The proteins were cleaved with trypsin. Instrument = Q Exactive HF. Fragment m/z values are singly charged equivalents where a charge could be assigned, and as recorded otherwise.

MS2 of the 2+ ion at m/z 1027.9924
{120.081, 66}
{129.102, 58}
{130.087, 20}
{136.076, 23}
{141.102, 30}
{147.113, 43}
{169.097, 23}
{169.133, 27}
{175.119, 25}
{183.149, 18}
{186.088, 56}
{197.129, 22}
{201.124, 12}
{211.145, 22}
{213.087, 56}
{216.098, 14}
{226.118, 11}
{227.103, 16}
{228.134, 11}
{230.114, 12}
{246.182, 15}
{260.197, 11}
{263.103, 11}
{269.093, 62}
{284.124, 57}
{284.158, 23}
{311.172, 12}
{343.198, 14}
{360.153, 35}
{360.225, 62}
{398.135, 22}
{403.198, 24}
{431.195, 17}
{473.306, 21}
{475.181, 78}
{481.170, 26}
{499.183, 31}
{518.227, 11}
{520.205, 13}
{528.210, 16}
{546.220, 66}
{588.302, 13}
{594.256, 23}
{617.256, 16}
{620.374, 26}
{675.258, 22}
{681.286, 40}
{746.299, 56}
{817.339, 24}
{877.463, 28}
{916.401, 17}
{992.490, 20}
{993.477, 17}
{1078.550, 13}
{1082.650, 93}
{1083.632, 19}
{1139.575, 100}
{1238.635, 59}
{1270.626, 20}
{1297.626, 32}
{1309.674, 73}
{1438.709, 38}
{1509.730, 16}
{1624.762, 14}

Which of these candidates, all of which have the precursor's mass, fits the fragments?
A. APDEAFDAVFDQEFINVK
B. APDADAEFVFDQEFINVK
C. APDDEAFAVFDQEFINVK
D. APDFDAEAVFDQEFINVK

Choice D (APDFDAEAVFDQEFINVK). Ion types: b and y; matched: 15 for A, 13 for B, 15 for C and 21 for D.

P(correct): 99%
Fragment assignments: 147.11: y1, 246.18: y2, 360.23: y3, 473.31: y4, 620.37: y5, 877.46: y7, 992.49: y8, 1139.58: y9, 1238.64: y10, 1309.67: y11, 1438.71: y12, 1509.73: y13, 1624.76: y14, 169.10: b2, 284.12: b3, 431.20: b4, 546.22: b5, 617.26: b6, 746.30: b7, 817.34: b8, 916.40: b9, 129.10: y1-H2O, 130.09: y1-NH3, 343.20: y3-NH3, 528.21: b5-H2O, 141.10: a2, 403.20: a4, 518.23: a5, 213.09: PD internal, 228.13: IN internal, 263.10: DF internal, 360.15: PDF internal, 475.18: PDFD internal, 520.21: FDQE internal, 675.26: PDFDAE internal, 120.08: immonium F